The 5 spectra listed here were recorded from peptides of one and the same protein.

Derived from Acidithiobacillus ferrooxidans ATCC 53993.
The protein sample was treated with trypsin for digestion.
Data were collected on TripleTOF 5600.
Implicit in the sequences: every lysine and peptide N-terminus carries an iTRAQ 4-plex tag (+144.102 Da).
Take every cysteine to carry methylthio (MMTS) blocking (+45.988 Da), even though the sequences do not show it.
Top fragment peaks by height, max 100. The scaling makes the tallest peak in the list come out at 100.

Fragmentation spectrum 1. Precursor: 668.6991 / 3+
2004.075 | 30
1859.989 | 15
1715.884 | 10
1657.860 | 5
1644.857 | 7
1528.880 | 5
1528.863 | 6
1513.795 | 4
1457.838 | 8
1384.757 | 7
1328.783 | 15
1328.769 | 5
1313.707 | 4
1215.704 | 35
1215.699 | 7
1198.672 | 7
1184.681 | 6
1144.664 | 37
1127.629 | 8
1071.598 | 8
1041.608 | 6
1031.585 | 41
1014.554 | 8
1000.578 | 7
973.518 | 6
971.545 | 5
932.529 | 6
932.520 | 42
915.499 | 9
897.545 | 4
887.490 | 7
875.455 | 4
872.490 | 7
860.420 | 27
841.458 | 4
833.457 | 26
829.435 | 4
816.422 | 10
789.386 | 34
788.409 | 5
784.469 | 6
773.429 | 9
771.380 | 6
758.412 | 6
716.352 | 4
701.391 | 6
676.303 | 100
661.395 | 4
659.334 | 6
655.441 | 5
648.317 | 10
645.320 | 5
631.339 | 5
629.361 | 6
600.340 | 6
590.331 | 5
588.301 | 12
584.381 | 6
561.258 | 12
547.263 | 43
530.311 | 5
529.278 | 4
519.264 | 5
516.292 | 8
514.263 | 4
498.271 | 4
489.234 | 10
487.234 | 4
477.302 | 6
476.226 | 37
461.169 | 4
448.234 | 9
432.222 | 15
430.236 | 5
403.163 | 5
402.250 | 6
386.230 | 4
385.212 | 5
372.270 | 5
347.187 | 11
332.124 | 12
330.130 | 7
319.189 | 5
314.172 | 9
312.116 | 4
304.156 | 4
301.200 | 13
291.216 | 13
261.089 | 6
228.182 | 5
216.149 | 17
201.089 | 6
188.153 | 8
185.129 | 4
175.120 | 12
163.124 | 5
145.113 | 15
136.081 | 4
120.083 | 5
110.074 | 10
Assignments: b5 at 676.30 | b4 at 547.26 | y7 at 1031.59 | b3 at 476.23 | y8 at 1144.66 | y9 at 1215.70 | b6 at 789.39 | b7 at 860.42 | y5 at 833.46 | b1 at 216.15 | y10 at 1328.78 | y3 at 432.22 | int. MEA at 332.12 | y4 at 561.26 | y1 at 175.12 | b2 at 347.19 | y5-NH3 at 816.42 | int. AEI at 314.17 | b14²⁺ at 915.50 | a3 at 448.23 | y8-NH3 at 1127.63 | y7²⁺ at 516.29 | a1 at 188.15 | y7-NH3 at 1014.55 | y11 at 1457.84 | y9-NH3 at 1198.67 | b8 at 973.52 | int. ME at 261.09 | b6-H2O at 771.38 | y6 at 932.53 | y12 at 1528.88 | int. VK at 372.27 | a2 at 319.19 | y2 at 304.16 | int. IA at 185.13 | int. MEAE at 461.17
Proposed peptides:
1. AMEAEIALVVKEQER: 99%

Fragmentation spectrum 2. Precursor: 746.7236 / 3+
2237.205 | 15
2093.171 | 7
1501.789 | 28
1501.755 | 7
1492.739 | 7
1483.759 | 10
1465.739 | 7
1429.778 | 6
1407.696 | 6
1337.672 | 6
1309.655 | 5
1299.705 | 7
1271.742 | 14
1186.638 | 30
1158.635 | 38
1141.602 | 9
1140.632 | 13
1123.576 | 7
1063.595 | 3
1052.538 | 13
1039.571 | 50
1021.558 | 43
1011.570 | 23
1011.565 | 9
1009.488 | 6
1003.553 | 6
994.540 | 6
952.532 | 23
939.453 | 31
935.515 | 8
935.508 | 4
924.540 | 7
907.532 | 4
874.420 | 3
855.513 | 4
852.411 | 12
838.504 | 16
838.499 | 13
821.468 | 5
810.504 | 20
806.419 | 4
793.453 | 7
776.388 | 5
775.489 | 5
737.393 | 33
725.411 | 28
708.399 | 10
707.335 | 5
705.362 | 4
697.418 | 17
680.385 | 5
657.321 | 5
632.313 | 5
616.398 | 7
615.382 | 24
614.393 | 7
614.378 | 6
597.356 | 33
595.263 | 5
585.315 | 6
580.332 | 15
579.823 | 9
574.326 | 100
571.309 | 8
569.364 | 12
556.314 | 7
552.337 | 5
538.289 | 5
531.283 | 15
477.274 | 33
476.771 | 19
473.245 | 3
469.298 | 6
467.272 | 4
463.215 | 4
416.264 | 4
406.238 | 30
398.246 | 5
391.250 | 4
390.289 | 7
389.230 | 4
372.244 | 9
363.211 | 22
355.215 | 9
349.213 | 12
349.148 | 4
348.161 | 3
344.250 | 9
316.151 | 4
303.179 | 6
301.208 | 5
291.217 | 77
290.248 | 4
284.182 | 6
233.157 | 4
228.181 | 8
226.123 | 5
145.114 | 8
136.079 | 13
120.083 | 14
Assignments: y4 at 574.33 | y1 at 291.22 | b8 at 1039.57 | b8-H2O at 1021.56 | y3 at 477.27 | b4 at 597.36 | y5 at 737.39 | y7 at 939.45 | y2 at 406.24 | b9 at 1186.64 | b5 at 725.41 | b12 at 1501.79 | b7 at 952.53 | a8 at 1011.57 | b5²⁺ at 363.21 | a6 at 810.50 | b7²⁺ at 476.77 | a5 at 697.42 | b4-NH3 at 580.33 | imm(F) at 120.08 | y8 at 1052.54 | b6 at 838.50 | a4 at 569.36 | y6 at 852.41 | b5-NH3 at 708.40 | b12-H2O at 1483.76 | b2 at 372.24 | b2-NH3 at 355.22 | a2 at 344.25 | b7-NH3 at 935.52 | y4-H2O at 556.31 | b10 at 1299.71 | a7 at 924.54 | b9-NH3²⁺ at 585.32 | b3 at 469.30 | b1 at 301.21 | b6-NH3 at 821.47 | int. LSD at 316.15 | int. FLSD at 463.22 | int. NSF at 349.15
Proposed peptides:
1. RAPQQLNSFLSDYPADK: 99%

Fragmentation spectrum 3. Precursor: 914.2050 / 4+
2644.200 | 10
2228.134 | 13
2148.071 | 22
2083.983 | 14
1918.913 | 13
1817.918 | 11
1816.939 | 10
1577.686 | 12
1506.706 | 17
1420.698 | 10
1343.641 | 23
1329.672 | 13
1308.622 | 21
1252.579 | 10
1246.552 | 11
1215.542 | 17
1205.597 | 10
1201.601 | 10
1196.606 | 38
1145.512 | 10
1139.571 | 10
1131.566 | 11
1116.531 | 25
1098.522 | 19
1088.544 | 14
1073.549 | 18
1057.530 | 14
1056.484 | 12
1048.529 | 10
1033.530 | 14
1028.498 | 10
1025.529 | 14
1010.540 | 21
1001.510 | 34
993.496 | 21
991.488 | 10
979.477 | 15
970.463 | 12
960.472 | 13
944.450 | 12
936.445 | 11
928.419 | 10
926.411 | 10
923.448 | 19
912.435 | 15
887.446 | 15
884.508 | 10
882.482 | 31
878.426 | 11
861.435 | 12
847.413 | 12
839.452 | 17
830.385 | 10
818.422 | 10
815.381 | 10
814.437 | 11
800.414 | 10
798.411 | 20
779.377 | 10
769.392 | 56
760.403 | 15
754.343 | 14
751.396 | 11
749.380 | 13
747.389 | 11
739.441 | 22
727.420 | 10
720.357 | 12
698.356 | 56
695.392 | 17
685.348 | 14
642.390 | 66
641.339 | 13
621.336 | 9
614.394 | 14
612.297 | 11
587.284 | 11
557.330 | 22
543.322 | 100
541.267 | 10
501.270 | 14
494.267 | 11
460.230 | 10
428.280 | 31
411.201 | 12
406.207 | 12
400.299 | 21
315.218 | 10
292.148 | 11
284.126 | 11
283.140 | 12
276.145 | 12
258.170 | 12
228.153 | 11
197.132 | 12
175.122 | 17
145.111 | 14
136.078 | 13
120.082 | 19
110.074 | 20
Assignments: b4 at 543.32 | b5 at 642.39 | y6 at 698.36 | y7 at 769.39 | y11 at 1196.61 | b17-NH3²⁺ at 1001.51 | y8 at 882.48 | b18 at 2148.07 | b6 at 739.44 | y9 at 1010.54 | y9-NH3 at 993.50 | a3 at 400.30 | imm(H) at 110.07 | imm(F) at 120.08 | y1 at 175.12 | y26²⁺ at 1506.71 | a5 at 614.39 | imm(Y) at 136.08 | b16²⁺ at 960.47 | y5 at 641.34 | y3-NH3 at 406.21 | y7-H2O at 751.40 | y4 at 494.27 | b15-NH3²⁺ at 878.43 | int. GEP at 284.13 | y10 at 1139.57 | b2 at 315.22 | b22 at 2644.20
Proposed peptides:
1. LGIDVPVHGEPERNDM(+15.99)VEYFGEQLAGFAFTR: 98%

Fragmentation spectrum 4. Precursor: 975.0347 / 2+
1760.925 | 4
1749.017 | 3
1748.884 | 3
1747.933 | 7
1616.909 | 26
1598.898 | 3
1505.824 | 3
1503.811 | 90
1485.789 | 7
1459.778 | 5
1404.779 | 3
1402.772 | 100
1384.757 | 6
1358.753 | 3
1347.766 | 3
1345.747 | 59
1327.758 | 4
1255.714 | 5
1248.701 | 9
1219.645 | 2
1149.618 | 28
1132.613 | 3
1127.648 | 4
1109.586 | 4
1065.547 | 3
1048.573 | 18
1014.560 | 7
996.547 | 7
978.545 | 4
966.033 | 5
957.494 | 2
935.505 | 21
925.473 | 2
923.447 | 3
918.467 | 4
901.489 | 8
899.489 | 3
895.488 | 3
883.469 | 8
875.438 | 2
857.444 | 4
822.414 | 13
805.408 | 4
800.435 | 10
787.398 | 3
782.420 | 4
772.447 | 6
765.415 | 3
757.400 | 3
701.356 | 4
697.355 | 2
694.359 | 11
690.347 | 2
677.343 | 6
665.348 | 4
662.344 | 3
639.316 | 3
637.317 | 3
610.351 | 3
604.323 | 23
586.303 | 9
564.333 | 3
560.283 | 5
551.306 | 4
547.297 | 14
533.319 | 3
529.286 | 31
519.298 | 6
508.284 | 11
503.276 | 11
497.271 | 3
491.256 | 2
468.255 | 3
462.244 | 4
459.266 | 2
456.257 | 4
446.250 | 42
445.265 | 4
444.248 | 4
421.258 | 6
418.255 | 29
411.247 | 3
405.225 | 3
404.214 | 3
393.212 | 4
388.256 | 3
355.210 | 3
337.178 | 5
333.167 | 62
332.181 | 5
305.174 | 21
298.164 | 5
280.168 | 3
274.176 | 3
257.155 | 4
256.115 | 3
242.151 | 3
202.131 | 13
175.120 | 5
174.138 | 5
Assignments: y12 at 1402.77 | y13 at 1503.81 | b2 at 333.17 | y11 at 1345.75 | b3 at 446.25 | b4-H2O at 529.29 | a3 at 418.26 | y9 at 1149.62 | y14 at 1616.91 | b5 at 604.32 | y7 at 935.51 | a2 at 305.17 | y8 at 1048.57 | b4 at 547.30 | b1 at 202.13 | y6 at 822.41 | y5 at 694.36 | y4 at 508.28 | b7 at 800.44 | y10 at 1248.70 | b5-H2O at 586.30 | b8 at 901.49 | b8-H2O at 883.47 | y13-H2O at 1485.79 | b9 at 1014.56 | y15 at 1747.93 | b9-H2O at 996.55 | a7 at 772.45 | y12-H2O at 1384.76 | y5-NH3 at 677.34 | y3 at 421.26 | y1 at 175.12 | b11 at 1255.71 | a1 at 174.14 | precursor-H2O²⁺ at 966.03 | b10 at 1127.65 | y6-NH3 at 805.41 | y11-H2O at 1327.76 | y7-NH3 at 918.47 | y2-NH3 at 257.16 | b7-H2O at 782.42 | y9-NH3 at 1132.61 | y14-H2O at 1598.90 | y4-NH3 at 491.26
Proposed peptides:
1. GMLTGPVTILQWSFVR: 99%

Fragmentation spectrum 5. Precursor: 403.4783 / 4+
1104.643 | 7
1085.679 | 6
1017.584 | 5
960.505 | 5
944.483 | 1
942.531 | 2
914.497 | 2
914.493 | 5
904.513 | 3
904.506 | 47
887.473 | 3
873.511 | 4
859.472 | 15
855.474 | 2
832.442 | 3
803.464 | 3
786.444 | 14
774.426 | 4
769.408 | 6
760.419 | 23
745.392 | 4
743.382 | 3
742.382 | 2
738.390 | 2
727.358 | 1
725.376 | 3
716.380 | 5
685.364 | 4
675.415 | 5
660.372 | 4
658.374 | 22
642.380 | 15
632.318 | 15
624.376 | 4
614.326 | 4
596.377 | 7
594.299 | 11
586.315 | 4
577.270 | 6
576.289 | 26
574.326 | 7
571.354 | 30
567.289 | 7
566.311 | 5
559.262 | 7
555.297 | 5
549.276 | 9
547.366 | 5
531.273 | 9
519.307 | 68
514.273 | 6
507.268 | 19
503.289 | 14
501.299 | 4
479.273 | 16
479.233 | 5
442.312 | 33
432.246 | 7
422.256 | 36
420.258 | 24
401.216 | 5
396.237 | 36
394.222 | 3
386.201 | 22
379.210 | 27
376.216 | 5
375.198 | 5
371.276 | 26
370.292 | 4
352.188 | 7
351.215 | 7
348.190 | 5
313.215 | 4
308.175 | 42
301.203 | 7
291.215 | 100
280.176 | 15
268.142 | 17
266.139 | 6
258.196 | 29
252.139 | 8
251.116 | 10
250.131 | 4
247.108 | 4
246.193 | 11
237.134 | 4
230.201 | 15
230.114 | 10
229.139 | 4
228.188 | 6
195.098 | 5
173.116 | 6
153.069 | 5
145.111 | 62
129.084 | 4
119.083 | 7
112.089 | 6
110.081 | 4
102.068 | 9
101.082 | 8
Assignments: y1 at 291.22 | y3 at 519.31 | whole tag at 145.11 | b1 at 308.18 | y2 at 422.26 | b2 at 379.21 | b4-H2O at 576.29 | y4-NH3 at 658.37 | b3 at 507.27 | a3 at 479.27 | a1 at 280.18 | y5-NH3 at 786.44 | b4 at 594.30 | y8 at 1104.64 | a2 at 351.22 | b4-NH3 at 577.27 | y4 at 675.42 | y3-H2O at 501.30 | b9-H2O²⁺ at 586.32 | y5 at 803.46 | y6 at 904.51
Proposed peptides:
1. YAQSLTQRPMK: 99%

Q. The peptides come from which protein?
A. 5-methyltetrahydropteroyltriglutamate--homocysteine methyltransferase (metE, B5ELU7).

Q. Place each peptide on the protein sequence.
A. RAPQQLNSFLSDYPADK (292-308), AMEAEIALVVKEQER (489-503), LGIDVPVHGEPERNDMVEYFGEQLAGFAFTR (504-534), YAQSLTQRPMK (568-578), GMLTGPVTILQWSFVR (579-594).

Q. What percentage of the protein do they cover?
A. 90 of 784 residues, which is 11%.